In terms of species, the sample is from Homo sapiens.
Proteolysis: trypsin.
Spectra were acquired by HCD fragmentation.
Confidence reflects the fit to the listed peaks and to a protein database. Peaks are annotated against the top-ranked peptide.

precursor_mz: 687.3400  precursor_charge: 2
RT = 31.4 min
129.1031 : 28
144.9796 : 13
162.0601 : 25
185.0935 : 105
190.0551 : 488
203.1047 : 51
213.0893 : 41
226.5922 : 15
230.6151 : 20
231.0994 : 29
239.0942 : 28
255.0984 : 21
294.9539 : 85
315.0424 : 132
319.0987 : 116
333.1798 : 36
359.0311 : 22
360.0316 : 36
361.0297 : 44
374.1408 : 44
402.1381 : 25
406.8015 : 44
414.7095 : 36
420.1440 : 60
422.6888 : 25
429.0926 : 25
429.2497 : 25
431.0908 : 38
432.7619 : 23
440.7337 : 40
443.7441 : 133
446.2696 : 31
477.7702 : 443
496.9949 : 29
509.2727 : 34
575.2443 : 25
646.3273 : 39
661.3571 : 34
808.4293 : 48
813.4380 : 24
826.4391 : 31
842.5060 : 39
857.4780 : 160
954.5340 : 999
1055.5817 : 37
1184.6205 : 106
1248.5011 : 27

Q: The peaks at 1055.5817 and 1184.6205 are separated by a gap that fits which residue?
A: Difference 129.0388, in line with glutamate (E) (residue mass 129.0426).

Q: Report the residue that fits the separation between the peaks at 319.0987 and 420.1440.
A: Here the gap is 101.0453, a match for threonine (T) with its residue mass of 101.0477.

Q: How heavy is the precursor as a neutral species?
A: 1372.665 Da, from (m/z − 1.00728) × 2.

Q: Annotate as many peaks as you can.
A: y(9) 954.5340, b(1) 190.0551, y(9)^2+ 477.7702, y(8) 857.4780, b(2) 319.0987, y(11) 1184.6205, b(3) 420.1440, int(ET-CO) 203.1047, int(ET-H2O) 213.0893, y(10) 1055.5817, y(3) 333.1798, int(PPVNT) 509.2727, y(6) 661.3571, y(4) 446.2696, int(ET) 231.0994, y(1)-H2O 129.1031, a(1) 162.0601, b(3)-H2O 402.1381, b(2)-CH4SO 255.0984

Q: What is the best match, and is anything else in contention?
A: [Acetyl]-M[Oxidation]ETPPVNTIGEK
Chance of being right: 0.99